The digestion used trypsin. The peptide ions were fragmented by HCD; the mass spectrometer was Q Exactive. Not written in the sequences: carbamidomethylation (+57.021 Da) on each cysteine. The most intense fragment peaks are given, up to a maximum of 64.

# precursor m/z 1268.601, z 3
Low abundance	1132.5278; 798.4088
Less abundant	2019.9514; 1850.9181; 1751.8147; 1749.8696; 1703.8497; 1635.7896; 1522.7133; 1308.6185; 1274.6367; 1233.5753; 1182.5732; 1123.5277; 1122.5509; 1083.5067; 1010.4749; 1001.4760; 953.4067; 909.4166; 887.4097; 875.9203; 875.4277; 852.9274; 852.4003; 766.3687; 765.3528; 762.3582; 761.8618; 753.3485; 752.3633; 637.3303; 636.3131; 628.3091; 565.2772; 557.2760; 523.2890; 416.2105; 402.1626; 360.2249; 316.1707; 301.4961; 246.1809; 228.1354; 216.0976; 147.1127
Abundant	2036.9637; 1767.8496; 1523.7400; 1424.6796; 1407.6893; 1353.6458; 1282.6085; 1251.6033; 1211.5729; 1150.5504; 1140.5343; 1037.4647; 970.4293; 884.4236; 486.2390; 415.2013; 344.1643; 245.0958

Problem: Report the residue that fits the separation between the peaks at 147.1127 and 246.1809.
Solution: The spacing comes out at 99.0682. That corresponds to valine (V), residue mass 99.0684.

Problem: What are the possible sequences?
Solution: VQAEHAESGQLTGVDLNTGEPM[+15.9949]VAAAAGIW[+31.9898]DNYNVK - probable, 90%

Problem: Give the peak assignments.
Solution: 147.11 = y1 | 216.10 = internal NT | 228.14 = b2 | 245.10 = internal PM[+15.9949] | 246.18 = y2 | 344.16 = internal PM[+15.9949]V | 360.22 = y3 | 402.16 = internal ESGQ | 415.20 = internal PM[+15.9949]VA | 486.24 = internal PM[+15.9949]VAA | 523.29 = y4 | 557.28 = internal PM[+15.9949]VAAA | 565.28 = b5 | 636.31 = b6 | 637.33 = y5 | 752.36 = y6 | 753.35 = b15-NH3++ | 761.86 = b15++ | 762.36 = b15++ 13C | 765.35 = b7 | 852.40 = b8 | 875.43 = b17++ | 875.92 = y16-NH3++ | 884.42 = y16++ | 909.42 = b9 | 953.41 = y7-NH3 | 970.43 = y7 | 1010.47 = b20-NH3++ | 1037.46 = b10 | 1083.51 = y8 | 1122.55 = a11 | 1132.53 = b11-H2O | 1140.53 = y9 | 1150.55 = b11 | 1211.57 = y10 | 1233.58 = b12-H2O | 1251.60 = b12 | 1282.61 = y11 | 1308.62 = b13 | 1353.65 = y12 | 1407.69 = b14 | 1424.68 = y13 | 1522.71 = b15 | 1523.74 = y14 | 1635.79 = b16 | 1703.85 = y16-CH4SO | 1749.87 = b17 | 1767.85 = y16 | 1850.92 = b18 | 2019.95 = b20-NH3 | 2036.96 = b20

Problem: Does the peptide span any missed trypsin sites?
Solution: Count: 0.

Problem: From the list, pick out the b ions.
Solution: b2, b5, b6, b7, b8, b9, b10, b11, b12, b13, b14, b15, b16, b17, b18 and b20.